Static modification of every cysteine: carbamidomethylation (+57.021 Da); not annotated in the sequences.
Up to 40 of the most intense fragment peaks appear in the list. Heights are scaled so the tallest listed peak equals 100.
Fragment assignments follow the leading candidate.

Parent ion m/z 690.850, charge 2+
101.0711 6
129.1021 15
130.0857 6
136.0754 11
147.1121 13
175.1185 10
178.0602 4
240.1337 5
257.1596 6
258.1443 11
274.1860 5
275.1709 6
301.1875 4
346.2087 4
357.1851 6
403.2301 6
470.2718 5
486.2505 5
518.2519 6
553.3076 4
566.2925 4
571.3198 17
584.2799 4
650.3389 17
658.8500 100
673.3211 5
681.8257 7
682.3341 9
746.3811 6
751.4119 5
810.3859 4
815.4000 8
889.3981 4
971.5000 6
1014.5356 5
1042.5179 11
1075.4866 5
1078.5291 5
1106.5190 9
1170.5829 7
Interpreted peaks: {"658.8500": "p-CH4SO++", "571.3198": "b5", "129.1021": "y1-H2O", "147.1121": "y1", "136.0754": "imm Y", "258.1443": "y2-NH3", "1106.5190": "b10", "682.3341": "p-NH3++", "815.4000": "b7", "1170.5829": "b11-CH4SO", "403.2301": "y4", "130.0857": "y1-NH3", "257.1596": "y2-H2O", "101.0711": "imm Q", "746.3811": "y7-CH4SO", "275.1709": "y2", "518.2519": "b9++", "971.5000": "b9-CH4SO", "357.1851": "b3", "751.4119": "b7-CH4SO", "470.2718": "b4", "1078.5291": "a10", "346.2087": "y3", "566.2925": "y5", "553.3076": "b5-H2O", "810.3859": "y7"}
Match: RAEITPM(+15.99)YGAQK 0.99
PTMs: oxidation on M7
Molecular formula: C59H97N17O19S
Monoisotopic mass: 1379.6867 Da
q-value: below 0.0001
From protein: Growth hormone-inducible transmembrane protein (Ghitm, Q91VC9)
Position in protein: 302-313
Species: Mus musculus
Observed mass: 1379.685 Da
Order not shown by the fragments: R1-E3, P6-M7

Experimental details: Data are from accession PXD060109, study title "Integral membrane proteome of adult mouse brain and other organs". The sample material stems from Mus musculus. The sample: genotype: wild type; material: spleen; extract: integral membrane fraction (carbonate-extracted); time: adult. Proteolysis: trypsin.